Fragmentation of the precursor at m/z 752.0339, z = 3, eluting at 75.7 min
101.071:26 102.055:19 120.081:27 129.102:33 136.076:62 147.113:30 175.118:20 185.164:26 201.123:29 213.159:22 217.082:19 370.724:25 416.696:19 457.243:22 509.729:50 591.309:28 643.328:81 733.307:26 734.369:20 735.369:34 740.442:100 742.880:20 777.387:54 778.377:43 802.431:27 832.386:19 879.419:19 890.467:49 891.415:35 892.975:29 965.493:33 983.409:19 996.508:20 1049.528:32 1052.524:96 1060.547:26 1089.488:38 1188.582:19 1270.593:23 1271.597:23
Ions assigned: {"147.113": "y1", "802.431": "y8", "965.493": "y9", "1052.524": "y10", "832.386": "b7", "416.696": "b7(2+)", "509.729": "b9(2+)", "1089.488": "b10", "129.102": "y1-H2O", "1271.597": "b12-H2O", "101.071": "imm(Q)", "102.055": "imm(E)", "136.076": "imm(Y)"}
Leading candidate: M[+15.9949]KAEEQVADAISYDDAVAALK, highly likely
Mods: oxidation on M1 | Elemental formula: C96H156N24O36S | Precursor mass error: -1.6 ppm | Intensity explained: 35% | Bonds covered: 7 of 20 | Protein: DUF4251 domain-containing protein (DWX27_19360, A0A415A0K7) | Protein's organism: Bacteroides intestinalis | Precursor neutral mass: 2253.080 Da

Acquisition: Enzyme used for proteolysis: trypsin. Acquisition: HCD on Orbitrap Exploris 480.